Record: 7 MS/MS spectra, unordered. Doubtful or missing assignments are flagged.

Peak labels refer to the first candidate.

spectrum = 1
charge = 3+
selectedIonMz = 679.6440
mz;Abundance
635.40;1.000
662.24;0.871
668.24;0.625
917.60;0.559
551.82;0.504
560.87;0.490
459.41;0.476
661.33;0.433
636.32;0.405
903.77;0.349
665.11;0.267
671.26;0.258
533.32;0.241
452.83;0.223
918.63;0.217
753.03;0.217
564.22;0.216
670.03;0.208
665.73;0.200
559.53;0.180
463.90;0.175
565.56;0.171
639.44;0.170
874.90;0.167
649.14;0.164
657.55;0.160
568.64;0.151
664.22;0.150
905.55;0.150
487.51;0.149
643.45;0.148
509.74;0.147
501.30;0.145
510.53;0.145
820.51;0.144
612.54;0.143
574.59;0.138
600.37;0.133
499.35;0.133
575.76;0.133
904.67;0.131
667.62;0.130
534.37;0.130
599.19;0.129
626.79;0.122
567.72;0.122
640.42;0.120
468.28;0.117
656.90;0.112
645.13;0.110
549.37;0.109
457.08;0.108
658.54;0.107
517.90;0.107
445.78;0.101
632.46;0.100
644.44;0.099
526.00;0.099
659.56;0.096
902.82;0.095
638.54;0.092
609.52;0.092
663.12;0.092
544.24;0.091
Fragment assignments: [(533.32, "y5"), (820.51, "y7"), (917.60, "y8"), (459.41, "y8(2+)"), (509.74, "y9(2+)"), (874.90, "y15(2+)"), (560.87, "b9(2+)"), (609.52, "b10(2+)"), (753.03, "b12(2+)"), (551.82, "b9-H2O(2+)"), (918.63, "y8+i")]
Possible peptides:
  C(cam)QEKC(cam)LAETPLC(pam)GATER 25%
  anything else 75%

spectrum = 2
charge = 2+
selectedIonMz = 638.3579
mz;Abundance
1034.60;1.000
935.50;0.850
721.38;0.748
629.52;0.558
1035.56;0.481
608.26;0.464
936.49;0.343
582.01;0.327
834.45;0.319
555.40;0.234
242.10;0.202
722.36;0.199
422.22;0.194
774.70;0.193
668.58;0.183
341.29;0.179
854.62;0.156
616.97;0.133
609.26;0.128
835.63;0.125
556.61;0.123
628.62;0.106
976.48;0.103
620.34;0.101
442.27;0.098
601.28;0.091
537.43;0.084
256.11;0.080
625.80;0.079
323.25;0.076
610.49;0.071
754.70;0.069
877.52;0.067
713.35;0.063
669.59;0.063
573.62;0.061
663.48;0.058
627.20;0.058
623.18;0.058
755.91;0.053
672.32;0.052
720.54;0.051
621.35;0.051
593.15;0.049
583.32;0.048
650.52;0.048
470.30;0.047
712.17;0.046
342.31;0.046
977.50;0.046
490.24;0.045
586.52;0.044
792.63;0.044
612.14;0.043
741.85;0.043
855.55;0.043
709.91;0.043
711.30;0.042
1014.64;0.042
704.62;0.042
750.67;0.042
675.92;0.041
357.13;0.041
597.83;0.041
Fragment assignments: [(422.22, "y3"), (608.26, "y4"), (721.38, "y5"), (834.45, "y6"), (935.50, "y7"), (1034.60, "y8"), (582.01, "y9(2+)"), (242.10, "b2"), (341.29, "b3"), (442.27, "b4"), (555.40, "b5"), (668.58, "b6"), (854.62, "b7"), (1014.64, "b8"), (323.25, "b3-H2O"), (537.43, "b5-H2O"), (650.52, "b6-H2O"), (629.52, "precursor-H2O(2+)"), (609.26, "y4+i"), (669.59, "b6+i"), (722.36, "y5+i"), (835.63, "y6+i"), (855.55, "b7+i"), (936.49, "y7+i"), (1035.56, "y8+i")]
Possible peptides:
  LKVTLLE(cam)C(cam)SR 90%
Modifications: carbamidomethylation on E7 and carbamidomethylation on C8; Molecular formula: C54H98N16O17S; From protein: PDZ domain-containing protein 8 (Pdzd8, B9EJ80)

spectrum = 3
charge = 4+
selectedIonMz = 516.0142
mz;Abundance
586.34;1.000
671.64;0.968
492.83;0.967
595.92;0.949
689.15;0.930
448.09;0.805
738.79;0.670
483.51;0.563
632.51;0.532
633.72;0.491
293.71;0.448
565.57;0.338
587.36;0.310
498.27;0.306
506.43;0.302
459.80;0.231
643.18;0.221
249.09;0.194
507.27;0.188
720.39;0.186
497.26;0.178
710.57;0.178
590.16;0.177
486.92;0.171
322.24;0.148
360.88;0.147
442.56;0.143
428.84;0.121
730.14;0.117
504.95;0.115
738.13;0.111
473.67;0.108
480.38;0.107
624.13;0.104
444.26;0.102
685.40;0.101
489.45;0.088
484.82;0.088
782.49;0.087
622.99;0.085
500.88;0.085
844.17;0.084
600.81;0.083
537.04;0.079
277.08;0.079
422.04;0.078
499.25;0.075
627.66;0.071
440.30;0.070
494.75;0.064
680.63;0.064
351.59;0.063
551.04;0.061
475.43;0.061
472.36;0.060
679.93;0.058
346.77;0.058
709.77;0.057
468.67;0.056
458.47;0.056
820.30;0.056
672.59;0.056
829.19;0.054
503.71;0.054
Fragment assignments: [(489.45, "y4"), (586.34, "y5"), (293.71, "y5(2+)"), (685.40, "y6"), (497.26, "y8(2+)"), (565.57, "y9(2+)"), (622.99, "y10(2+)"), (671.64, "y11(2+)"), (448.09, "y11(3+)"), (829.19, "y14(2+)"), (277.08, "b2"), (720.39, "b6"), (360.88, "b6(2+)"), (632.51, "b10(2+)"), (689.15, "b11(2+)"), (459.80, "b11(3+)"), (738.79, "b12(2+)"), (492.83, "b12(3+)"), (844.17, "b14(2+)"), (249.09, "a2"), (595.92, "y15(3+) or b15(3+)"), (587.36, "y5+i")]
Possible peptides:
  YLKEGEPDHH(cam)IVPNVEK 40%
  YLKEGEPDH(cam)HIVPNVEK 30%
  anything else 30%
Positional isomers that this scan does not fully resolve.

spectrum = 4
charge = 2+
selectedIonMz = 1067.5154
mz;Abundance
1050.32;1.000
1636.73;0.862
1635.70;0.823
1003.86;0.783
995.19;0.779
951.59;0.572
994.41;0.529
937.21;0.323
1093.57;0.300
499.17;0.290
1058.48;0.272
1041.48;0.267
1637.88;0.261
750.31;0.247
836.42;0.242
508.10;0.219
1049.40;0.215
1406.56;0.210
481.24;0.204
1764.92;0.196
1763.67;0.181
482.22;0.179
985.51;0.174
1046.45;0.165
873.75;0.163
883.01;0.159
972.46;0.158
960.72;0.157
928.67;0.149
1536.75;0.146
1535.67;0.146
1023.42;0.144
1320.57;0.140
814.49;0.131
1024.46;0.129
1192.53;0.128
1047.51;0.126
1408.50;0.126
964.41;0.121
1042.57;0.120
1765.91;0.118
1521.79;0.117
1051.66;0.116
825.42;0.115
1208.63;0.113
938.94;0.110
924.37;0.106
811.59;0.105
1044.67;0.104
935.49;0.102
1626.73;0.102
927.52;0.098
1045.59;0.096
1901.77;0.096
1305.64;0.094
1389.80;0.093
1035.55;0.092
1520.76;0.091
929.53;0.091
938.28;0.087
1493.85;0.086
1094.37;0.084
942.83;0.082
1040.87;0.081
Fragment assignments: [(499.17, "y4"), (814.49, "y7"), (927.52, "y8"), (1041.48, "y9"), (1626.73, "y14"), (1003.86, "y17(2+)"), (508.10, "b5"), (750.31, "b7"), (964.41, "b9"), (1093.57, "b10"), (1320.57, "b12"), (1520.76, "b14"), (1635.70, "b15"), (1763.67, "b16"), (481.24, "y4-H2O"), (994.41, "b18(2+) or y17-H2O(2+)"), (1058.48, "precursor-H2O(2+)"), (1042.57, "y9+i"), (1636.73, "b15+i")]
Possible peptides:
  AGIEDIETLENLSLDQHSK with a sodium ion in place of a proton (+21.982 Da) (unlocalised) 90%
From protein: PDZ domain-containing protein 8 (Pdzd8, B9EJ80)

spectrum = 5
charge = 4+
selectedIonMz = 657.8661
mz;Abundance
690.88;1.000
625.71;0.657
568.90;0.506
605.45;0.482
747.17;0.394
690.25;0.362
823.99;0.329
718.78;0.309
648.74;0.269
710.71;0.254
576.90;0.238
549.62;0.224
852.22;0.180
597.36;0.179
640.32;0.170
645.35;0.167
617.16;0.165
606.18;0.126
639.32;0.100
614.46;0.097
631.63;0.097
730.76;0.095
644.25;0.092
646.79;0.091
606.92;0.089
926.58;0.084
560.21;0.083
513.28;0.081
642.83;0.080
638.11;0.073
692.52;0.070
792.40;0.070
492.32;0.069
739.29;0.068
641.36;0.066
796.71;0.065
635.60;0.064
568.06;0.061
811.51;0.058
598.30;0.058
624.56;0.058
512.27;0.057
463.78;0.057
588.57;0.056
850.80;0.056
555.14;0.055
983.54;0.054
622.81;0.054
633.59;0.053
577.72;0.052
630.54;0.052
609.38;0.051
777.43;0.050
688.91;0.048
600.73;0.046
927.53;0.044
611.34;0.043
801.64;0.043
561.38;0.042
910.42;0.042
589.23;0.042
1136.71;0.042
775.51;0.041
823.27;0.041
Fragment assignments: none
Possible peptides: no peptide assigned

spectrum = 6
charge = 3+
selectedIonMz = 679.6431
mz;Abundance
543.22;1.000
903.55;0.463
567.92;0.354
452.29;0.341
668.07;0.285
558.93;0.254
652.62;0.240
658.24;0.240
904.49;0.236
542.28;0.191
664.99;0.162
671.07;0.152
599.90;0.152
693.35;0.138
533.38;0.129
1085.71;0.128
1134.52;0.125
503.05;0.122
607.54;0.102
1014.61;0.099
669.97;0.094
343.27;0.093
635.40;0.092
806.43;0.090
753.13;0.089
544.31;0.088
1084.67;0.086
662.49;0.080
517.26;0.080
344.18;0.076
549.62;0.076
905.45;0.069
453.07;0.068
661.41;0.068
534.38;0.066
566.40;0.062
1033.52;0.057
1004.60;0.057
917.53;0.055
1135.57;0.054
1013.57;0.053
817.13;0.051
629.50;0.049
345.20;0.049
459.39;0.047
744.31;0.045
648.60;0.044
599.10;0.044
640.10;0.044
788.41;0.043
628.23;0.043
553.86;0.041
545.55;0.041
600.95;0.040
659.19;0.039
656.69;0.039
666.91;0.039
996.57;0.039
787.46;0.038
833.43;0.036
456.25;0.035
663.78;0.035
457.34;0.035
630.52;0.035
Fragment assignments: [(533.38, "y5"), (693.35, "y6"), (806.43, "y7"), (903.55, "y8"), (452.29, "y8(2+)"), (1004.60, "y9"), (503.05, "y9(2+)"), (833.43, "b6"), (1033.52, "b8"), (517.26, "b8(2+)"), (1134.52, "b9"), (753.13, "b12(2+)"), (817.13, "b14(2+)"), (788.41, "y7-H2O"), (607.54, "b10-H2O(2+)"), (558.93, "b9-H2O(2+) or y10-NH3(2+)"), (1135.57, "b9+i")]
Possible peptides:
  C(cam)QEKC(pam)LAETPLC(cam)GATER 70%
  anything else 30%

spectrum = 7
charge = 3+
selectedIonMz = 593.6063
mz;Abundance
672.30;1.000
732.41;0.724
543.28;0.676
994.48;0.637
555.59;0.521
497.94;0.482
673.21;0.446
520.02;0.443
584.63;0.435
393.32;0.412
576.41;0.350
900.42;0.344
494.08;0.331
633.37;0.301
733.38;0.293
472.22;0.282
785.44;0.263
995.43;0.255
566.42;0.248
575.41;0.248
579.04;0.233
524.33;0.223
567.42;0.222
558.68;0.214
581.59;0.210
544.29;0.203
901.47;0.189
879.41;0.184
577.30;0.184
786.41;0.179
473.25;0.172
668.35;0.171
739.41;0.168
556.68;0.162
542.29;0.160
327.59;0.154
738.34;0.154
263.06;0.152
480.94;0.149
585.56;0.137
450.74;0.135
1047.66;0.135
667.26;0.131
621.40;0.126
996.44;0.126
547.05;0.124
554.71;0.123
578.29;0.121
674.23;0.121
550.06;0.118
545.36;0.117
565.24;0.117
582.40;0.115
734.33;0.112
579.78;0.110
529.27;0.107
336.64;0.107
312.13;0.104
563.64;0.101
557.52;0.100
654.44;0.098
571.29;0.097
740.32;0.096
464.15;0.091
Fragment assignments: [(312.13, "y2"), (472.22, "y3"), (543.28, "y4"), (672.30, "y5"), (336.64, "y5(2+)"), (785.44, "y6"), (393.32, "y6(2+)"), (900.42, "y7"), (450.74, "y7(2+)"), (524.33, "y8(2+)"), (633.37, "b5"), (732.41, "b6"), (879.41, "b7"), (994.48, "b8"), (497.94, "b8(2+)"), (544.29, "y4+i"), (673.21, "y5+i"), (733.38, "b6+i"), (901.47, "y7+i"), (995.43, "b8+i")]
Possible peptides:
  (cam)-TRASC(cam)VFDIEAC(cam)HR 65%
  anything else 35%

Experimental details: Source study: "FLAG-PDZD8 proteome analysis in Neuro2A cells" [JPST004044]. Organism of origin: Mus musculus. The protein sample was treated with trypsin for digestion. The mass spectrometer was LTQ Orbitrap. Fragments were measured at unit resolution, so match them within 0.5 m/z.